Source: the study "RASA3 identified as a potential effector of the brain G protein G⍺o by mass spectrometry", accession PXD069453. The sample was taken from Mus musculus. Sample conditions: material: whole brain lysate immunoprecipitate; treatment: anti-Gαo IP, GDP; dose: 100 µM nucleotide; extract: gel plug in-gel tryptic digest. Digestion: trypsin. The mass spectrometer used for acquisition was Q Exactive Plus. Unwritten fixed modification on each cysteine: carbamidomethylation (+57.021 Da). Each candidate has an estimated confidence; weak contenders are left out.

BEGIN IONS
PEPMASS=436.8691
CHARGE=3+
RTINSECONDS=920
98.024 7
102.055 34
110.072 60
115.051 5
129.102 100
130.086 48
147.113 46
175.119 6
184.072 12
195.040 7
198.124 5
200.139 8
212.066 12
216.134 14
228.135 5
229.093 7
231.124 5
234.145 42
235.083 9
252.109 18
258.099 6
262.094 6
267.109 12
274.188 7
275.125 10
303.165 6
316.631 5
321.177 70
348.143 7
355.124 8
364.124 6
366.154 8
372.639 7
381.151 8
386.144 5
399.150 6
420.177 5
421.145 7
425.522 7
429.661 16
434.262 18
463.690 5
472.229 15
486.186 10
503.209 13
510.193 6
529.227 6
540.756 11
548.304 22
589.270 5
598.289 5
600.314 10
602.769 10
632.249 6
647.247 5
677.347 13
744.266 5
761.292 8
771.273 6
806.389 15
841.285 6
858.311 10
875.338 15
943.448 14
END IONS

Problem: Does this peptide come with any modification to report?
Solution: None to report.

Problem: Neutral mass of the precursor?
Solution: It comes to 1307.585 Da, via (m/z − 1.00728) × 3.

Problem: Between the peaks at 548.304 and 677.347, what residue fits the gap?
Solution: Gap of 129.043 observed, consistent with residue mass 129.043 for glutamate (E).

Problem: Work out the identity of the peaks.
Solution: 147.113: y1 | 234.145: y2 | 321.177: y3 | 434.262: y4 | 548.304: y5 | 677.347: y6 | 806.389: y7 | 943.448: y8 | 472.229: y8(2+) | 540.756: y9(2+) | 229.093: b2 | 366.154: b3 | 503.209: b4 | 252.109: b4(2+) | 632.249: b5 | 316.631: b5(2+) | 761.292: b6 | 381.151: b6(2+) | 875.338: b7 | 129.102: y1-H2O | 130.086: y1-NH3 | 216.134: y2-H2O | 303.165: y3-H2O | 589.270: y10-NH3(2+) | 212.066: b2-NH3 | 348.143: b3-H2O | 486.186: b4-NH3 | 744.266: b6-NH3 | 372.639: b6-NH3(2+) | 858.311: b7-NH3 | 429.661: b7-NH3(2+) | 529.227: b9-H2O(2+) | 200.139: internal NI-CO | 228.135: internal NI | 267.109: internal HE | 275.125: internal HH | 510.193: internal HEEN | 102.055: imm E | 110.072: imm H

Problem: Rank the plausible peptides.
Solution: NNHHEENISSK
Chance of being right: 99%

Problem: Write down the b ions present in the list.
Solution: b2, b3, b4, b5, b6 and b7.

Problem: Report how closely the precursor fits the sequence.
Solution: Taking 436.8691 as the calculated m/z, the error equals 0.0 ppm.

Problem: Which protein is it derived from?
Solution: Spectrin alpha chain, non-erythrocytic 1 (Sptan1, P16546), residues 1940 to 1950.